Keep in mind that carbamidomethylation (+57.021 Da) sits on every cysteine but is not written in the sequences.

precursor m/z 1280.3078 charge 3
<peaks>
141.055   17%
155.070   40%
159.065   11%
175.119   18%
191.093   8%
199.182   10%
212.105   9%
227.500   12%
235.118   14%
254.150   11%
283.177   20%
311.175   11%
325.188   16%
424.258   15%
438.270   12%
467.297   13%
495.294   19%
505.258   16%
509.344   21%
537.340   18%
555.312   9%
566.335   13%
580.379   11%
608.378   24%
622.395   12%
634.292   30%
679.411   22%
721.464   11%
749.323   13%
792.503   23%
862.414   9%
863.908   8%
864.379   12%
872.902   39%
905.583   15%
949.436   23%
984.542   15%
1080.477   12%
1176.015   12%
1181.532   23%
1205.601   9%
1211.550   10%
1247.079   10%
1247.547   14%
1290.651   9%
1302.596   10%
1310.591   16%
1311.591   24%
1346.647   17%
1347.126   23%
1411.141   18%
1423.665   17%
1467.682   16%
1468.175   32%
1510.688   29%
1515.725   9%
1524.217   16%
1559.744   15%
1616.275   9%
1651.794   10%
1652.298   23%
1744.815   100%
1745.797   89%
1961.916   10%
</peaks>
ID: LLGPGVALALLEAQAATGTMTDPHSLETMSLDEAVCR
Certainty: 99%
Mods: only the fixed ones; Calculated mass: 3837.8951 Da; Error: +1.7 ppm; Explained intensity: 66%; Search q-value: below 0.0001; Species: Bos taurus
Fragment annotation:
<peaks>
141.055   17% ?
155.070   40% ?
159.065   11% ?
175.119   18% y1
191.093   8% ?
199.182   10% a2
212.105   9% int GPG
227.500   12% ?
235.118   14% int PH
254.150   11% int PGV
283.177   20% ?
311.175   11% int GPGV
325.188   16% int LGPG
424.258   15% ?
438.270   12% b5
467.297   13% ?
495.294   19% ?
505.258   16% y4
509.344   21% a6
537.340   18% b6
555.312   9% ?
566.335   13% ?
580.379   11% a7
608.378   24% b7
622.395   12% ?
634.292   30% y5
679.411   22% ?
721.464   11% b8
749.323   13% y6
792.503   23% b9
862.414   9% y7
863.908   8% y15-H2O++
864.379   12% y15-NH3++
872.902   39% y15++
905.583   15% b10
949.436   23% y8
984.542   15% ?
1080.477   12% y9
1176.015   12% y21++
1181.532   23% y10
1205.601   9% ?
1211.550   10% y22++
1247.079   10% y23++
1247.547   14% ?
1290.651   9% ?
1302.596   10% y24-NH3++
1310.591   16% y11
1311.591   24% y11 13C
1346.647   17% ?
1347.126   23% ?
1411.141   18% y26++
1423.665   17% y12
1467.682   16% y27++
1468.175   32% y27++ 13C
1510.688   29% y13
1515.725   9% y28-NH3++
1524.217   16% y28++
1559.744   15% y29++
1616.275   9% y30++
1651.794   10% y31++
1652.298   23% y31++ 13C
1744.815   100% y15
1745.797   89% ?
1961.916   10% ?
</peaks>

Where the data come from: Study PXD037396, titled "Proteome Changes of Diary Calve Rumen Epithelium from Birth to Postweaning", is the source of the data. This one is from Bos taurus. Cleavage enzyme: trypsin. These are HCD spectra acquired on Q Exactive HF.